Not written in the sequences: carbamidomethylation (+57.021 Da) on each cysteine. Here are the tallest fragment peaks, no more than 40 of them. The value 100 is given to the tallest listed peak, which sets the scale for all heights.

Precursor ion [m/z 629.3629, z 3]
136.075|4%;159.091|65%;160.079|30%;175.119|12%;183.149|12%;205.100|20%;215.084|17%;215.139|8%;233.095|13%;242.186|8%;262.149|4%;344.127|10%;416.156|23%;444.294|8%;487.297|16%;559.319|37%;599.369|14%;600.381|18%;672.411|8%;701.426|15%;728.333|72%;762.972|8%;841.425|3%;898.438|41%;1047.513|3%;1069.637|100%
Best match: MTELTLKPGTLTLAQLR
ID confidence: near certain
Modified residues: none
Explained intensity: 46%
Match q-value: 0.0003
Protein: Histidine ammonia-lyase (hutH, Q88CZ7)
Protein positions: 1-17
Species: Pseudomonas putida
Residues the ladder does not order: M1-T2, L4-L6, P8-L11, A14-L16
What each peak is: {"y(10)": 1069.637, "a(2)": 205.100, "y(5)": 600.381, "b(2)-H2O": 215.084, "y(4)": 487.297, "y(6)": 701.426, "y(11)^2+": 599.369, "b(2)": 233.095, "y(1)": 175.119, "b(3)-H2O": 344.127, "internal LT": 215.139, "y(14)^2+": 762.972, "internal LK": 242.186}

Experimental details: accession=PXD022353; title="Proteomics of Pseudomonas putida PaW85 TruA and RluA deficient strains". Organism: Pseudomonas putida KT2440. Sample conditions: strain: PaW85 (KT2440 isogenic); material: whole cells; genotype: truA deletion; medium: M9 glucose + casamino acids; time: mid-log phase. The protease here was trypsin. Acquisition was done on LTQ Orbitrap XL.